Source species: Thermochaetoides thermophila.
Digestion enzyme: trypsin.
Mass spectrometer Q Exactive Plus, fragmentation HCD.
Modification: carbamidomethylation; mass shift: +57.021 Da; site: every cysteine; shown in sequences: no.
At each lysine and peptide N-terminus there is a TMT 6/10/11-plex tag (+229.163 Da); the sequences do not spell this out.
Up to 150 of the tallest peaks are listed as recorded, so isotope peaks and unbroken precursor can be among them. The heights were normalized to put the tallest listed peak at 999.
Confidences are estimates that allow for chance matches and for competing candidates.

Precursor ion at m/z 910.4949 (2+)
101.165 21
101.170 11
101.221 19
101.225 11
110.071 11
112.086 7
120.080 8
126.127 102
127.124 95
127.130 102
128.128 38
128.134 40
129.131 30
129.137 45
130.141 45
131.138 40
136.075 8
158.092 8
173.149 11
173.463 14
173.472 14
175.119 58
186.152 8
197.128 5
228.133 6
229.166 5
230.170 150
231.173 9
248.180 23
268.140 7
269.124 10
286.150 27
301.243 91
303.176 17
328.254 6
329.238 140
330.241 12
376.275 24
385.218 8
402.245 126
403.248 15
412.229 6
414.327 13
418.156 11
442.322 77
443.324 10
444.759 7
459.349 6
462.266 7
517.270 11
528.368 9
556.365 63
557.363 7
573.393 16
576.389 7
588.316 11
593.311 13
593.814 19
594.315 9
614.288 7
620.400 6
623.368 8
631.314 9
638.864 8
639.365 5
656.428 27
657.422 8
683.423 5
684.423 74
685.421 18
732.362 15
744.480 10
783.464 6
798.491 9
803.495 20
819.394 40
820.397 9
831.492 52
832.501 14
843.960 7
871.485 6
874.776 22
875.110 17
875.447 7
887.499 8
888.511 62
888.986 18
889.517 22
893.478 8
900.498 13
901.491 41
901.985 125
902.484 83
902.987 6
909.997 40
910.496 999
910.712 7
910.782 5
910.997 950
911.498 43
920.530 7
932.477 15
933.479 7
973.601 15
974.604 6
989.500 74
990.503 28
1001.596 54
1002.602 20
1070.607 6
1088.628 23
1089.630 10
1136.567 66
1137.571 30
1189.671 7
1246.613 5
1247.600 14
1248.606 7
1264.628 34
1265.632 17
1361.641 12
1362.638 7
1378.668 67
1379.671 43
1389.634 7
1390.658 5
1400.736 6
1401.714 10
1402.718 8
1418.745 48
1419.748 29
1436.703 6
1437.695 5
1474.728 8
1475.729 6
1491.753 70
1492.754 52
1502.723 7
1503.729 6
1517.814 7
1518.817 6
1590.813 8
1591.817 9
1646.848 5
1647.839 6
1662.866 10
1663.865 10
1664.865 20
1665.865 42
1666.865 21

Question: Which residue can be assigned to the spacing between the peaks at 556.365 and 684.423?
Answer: A difference of 128.058 is observed; it matches glutamine (Q), residue mass 128.059.

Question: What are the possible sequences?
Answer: VLNQFGLSTNDVQR (confident)

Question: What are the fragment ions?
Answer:
112.086	imm(R-17)
120.080	imm(F)
126.127	tag reporter
127.124	tag reporter
127.130	tag reporter
128.128	tag reporter
128.134	tag reporter
129.131	tag reporter
129.137	tag reporter
130.141	tag reporter
131.138	tag reporter
158.092	y1-17
175.119	y1
228.133	int LN
230.170	whole tag
231.173	whole tag iso1
286.150	y2-17
301.243	a1
303.176	y2
329.238	b1
330.241	b1 iso1
385.218	y3-17
402.245	y3
403.248	y3 iso1
414.327	a2
418.156	int STND
442.322	b2
443.324	b2 iso1
517.270	y4
528.368	a3
556.365	b3
557.363	b3 iso1
614.288	y5-17
631.314	y5
656.428	a4
684.423	b4
685.421	b4 iso1
732.362	y6
803.495	a5
819.394	y7
820.397	y7 iso1
831.492	b5
832.501	b5 iso1
871.485	b6-17
888.511	b6
889.517	b6 iso1
901.491	p-18^2+
901.985	p-17^2+
902.484	p-17^2+ iso1
902.987	p-17^2+ iso2
910.496	p^2+
910.997	p^2+ iso1
911.498	p^2+ iso2
932.477	y8
933.479	y8 iso1
973.601	a7
974.604	a7 iso1
989.500	y9
990.503	y9 iso1
1001.596	b7
1002.602	b7 iso1
1070.607	b8-18
1088.628	b8
1089.630	b8 iso1
1136.567	y10
1137.571	y10 iso1
1189.671	b9
1246.613	y11-18
1247.600	y11-17
1248.606	y11-17 iso1
1264.628	y11
1265.632	y11 iso1
1361.641	y12-17
1362.638	y12-17 iso1
1378.668	y12
1379.671	y12 iso1
1400.736	b11-18
1401.714	b11-17
1402.718	b11-17 iso1
1418.745	b11
1419.748	b11 iso1
1474.728	y13-17
1475.729	y13-17 iso1
1491.753	y13
1492.754	y13 iso1
1517.814	b12
1518.817	b12 iso1

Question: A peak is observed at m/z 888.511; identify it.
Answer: The identity of the m/z 888.511 peak is b6: the first 6 residues (VLNQFG), charge 1+.

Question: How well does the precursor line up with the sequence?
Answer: Theory gives m/z 910.4968; the error is then -2.1 ppm.